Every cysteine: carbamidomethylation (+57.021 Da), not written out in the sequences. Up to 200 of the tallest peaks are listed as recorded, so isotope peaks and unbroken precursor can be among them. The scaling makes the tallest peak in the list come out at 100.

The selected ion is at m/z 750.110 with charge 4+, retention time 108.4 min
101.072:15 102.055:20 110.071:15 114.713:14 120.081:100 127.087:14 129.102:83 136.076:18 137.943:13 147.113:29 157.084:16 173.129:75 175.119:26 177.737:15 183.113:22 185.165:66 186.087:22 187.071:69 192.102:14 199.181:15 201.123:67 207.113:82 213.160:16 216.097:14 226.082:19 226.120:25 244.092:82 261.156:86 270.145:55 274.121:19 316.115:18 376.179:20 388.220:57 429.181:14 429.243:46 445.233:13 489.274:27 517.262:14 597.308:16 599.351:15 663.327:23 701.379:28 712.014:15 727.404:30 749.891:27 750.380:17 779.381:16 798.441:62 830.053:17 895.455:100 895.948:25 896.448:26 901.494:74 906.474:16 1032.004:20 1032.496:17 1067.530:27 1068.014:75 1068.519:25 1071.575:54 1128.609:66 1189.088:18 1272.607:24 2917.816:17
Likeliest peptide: ISSFGQNEAGSEPHIEAHSLELSSLDNK picked at isotope +1
Confidence in the match: medium, 70%
Close rivals: ISSFGQN[Deamidated]EAGSEPHIEAHSLELSSLDNK, very low, 10%; ISSFGQ[Deamidated]NEAGSEPHIEAHSLELSSLDNK, very low, 5%
Species: Homo sapiens
Precursor neutral mass: 2996.411 Da (M+1 peak)
What each peak is for the first candidate:
imm. Q	101.072
imm. E	102.055
imm. H	110.071
imm. F	120.081
y_1-18	129.102
y_1	147.113
a_2	173.129
b_2-18	183.113
b_2	201.123
int. AGS	216.097
y_2	261.156
b_3-18	270.145
y_3	376.179
y_4	489.274
y_16^3	597.308
y_6	663.327
y_20^3	712.014
y_16^2	895.455
y_19^2	1032.004
y_20^2	1067.530
y_22^2	1189.088
y_24-18^2	1272.607

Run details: Taxonomy: Homo sapiens. Sample conditions: material: peripheral blood mononuclear cells; treatment: inflammatory stimulation plus dexamethasone; extract: nuclear proteins; method: Q Exactive LC-MS/MS. The sample was digested using trypsin. Fragmentation was done with HCD.